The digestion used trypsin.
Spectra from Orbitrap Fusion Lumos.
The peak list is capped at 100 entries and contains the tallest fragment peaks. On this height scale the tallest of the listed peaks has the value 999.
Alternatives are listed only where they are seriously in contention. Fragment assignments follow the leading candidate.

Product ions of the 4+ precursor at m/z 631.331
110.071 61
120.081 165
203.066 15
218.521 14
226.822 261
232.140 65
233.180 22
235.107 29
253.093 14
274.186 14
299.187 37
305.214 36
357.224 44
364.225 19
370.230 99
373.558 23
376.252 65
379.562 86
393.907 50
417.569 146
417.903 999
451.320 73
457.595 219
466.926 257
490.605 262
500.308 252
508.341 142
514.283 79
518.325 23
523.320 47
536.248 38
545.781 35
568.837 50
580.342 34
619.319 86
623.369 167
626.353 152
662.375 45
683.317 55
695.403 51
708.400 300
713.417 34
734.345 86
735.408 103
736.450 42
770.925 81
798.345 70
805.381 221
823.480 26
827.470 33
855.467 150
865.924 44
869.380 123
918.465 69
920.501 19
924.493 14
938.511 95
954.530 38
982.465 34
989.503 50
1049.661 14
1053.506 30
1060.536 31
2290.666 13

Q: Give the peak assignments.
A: 274.186: y2 +VR | 536.248: y4 +DM[Oxidation] | 683.317: y5 +F | 798.345: y6 +D | 869.380: y7 +A | 982.465: y8 +I | 1053.506: y9 +A | 500.308: b3 2+ +[TMTpro]-FK[TMTpro]D | 568.837: b4 2+ +H | 379.562: b4 3+ | 626.353: b5 2+ +D | 417.903: b5 3+ | 466.926: b6 3+ +F | 735.408: b7 2+ +A | 490.605: b7 3+ | 770.925: b8 2+ +A | 514.283: b8 3+ | 827.470: b9 2+ +I | 920.501: b11 2+ +AD | 357.224: y3-CH4SO | 619.319: y5-CH4SO | 734.345: y6-CH4SO | 805.381: y7-CH4SO | 918.465: y8-CH4SO | 989.503: y9-CH4SO | 1060.536: y10-CH4SO | 253.093: internal DH | 110.071: imm(H) | 120.081: imm(F) | 305.214: whole tag

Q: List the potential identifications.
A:
1. [TMTpro]-FK[TMTpro]DHDFAAIADFDM[Oxidation]VR (high)

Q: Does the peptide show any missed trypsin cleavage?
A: 1, on the C-terminal side of K2.